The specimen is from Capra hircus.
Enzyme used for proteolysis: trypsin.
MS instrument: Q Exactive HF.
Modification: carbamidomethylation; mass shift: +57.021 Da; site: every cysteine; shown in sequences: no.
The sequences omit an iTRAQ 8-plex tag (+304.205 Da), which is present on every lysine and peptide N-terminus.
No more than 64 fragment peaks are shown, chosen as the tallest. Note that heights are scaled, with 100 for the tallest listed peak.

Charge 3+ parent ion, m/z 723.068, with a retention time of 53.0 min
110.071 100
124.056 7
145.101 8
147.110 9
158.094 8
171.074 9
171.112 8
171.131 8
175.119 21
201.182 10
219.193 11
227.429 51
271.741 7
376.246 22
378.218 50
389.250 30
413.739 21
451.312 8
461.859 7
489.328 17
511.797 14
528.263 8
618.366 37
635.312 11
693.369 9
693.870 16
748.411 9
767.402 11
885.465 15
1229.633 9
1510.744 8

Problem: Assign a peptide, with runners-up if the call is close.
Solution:
* ALEHALTLEHIMDLTR: 99%

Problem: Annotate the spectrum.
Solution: 110.071 H immonium, 158.094 y1-NH3, 175.119 y1, 376.246 b1, 378.218 b4(2+), 389.250 y3, 413.739 b5(2+), 489.328 b2, 511.797 b7-H2O(2+), 618.366 b3, 635.312 y5, 748.411 y6, 885.465 y7

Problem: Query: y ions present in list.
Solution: y1, y3, y5, y6 and y7.